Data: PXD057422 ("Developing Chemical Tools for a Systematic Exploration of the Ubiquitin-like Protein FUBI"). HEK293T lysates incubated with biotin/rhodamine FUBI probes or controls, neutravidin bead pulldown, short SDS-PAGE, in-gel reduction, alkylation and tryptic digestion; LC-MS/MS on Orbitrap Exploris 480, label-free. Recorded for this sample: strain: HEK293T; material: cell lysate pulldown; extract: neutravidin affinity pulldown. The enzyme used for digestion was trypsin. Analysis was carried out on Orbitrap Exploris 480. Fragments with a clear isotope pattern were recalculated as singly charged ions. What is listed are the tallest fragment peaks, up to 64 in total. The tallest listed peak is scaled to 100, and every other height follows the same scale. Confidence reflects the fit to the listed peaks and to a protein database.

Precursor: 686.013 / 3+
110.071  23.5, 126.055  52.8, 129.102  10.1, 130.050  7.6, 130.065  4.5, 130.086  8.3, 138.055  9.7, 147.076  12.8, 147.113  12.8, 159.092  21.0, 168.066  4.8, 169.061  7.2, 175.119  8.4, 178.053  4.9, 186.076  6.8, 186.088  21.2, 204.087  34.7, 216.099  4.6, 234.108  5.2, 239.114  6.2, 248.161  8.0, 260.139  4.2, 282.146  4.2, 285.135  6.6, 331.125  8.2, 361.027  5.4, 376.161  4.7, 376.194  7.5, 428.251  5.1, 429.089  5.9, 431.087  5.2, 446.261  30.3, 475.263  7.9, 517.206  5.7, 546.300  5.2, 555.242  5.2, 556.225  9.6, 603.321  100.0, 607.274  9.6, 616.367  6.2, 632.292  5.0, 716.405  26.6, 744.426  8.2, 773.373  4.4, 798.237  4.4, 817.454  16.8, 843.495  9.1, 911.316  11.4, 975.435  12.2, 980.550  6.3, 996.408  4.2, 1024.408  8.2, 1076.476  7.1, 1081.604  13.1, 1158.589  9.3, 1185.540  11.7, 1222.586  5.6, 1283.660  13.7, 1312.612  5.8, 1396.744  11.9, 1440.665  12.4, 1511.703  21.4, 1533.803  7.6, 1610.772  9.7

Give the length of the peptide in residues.
Residue count: 18.

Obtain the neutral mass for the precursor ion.
The expression (m/z − 1.00728) × 3 evaluates to 2055.017 Da.

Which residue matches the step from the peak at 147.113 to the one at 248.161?
The difference is 101.048, which corresponds to threonine (T), residue mass 101.048.

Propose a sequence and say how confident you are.
* GQW(kyn)FHISDTHVQAVPTTK, very likely, 90%

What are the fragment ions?
imm. H (110.071), y1-H2O+ (129.102), y1-NH3+ (130.086), y1+ (147.113), imm. W (159.092), b2-NH3+ (169.061), b2+ (186.088), y2+ (248.161), b3+ (376.161), y4-H2O+ (428.251), y4+ (446.261), b10++ (607.274), y6+ (616.367), y7+ (744.426), b6+ (773.373), y8+ (843.495), b8+ (975.435), y9+ (980.550), b9+ (1076.476), y10+ (1081.604), y12+ (1283.660), b11+ (1312.612), y13+ (1396.744), b12+ (1440.665), b13+ (1511.703), y14+ (1533.803), b14+ (1610.772)

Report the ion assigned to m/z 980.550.
The ion y9+ accounts for m/z 980.550: the last 9 residues (HVQAVPTTK), charge 1+.

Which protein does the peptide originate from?
Ubiquitin carboxyl-terminal hydrolase 16 (USP16, Q9Y5T5), residues 791 to 808.

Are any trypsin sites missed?
Missed sites: 0.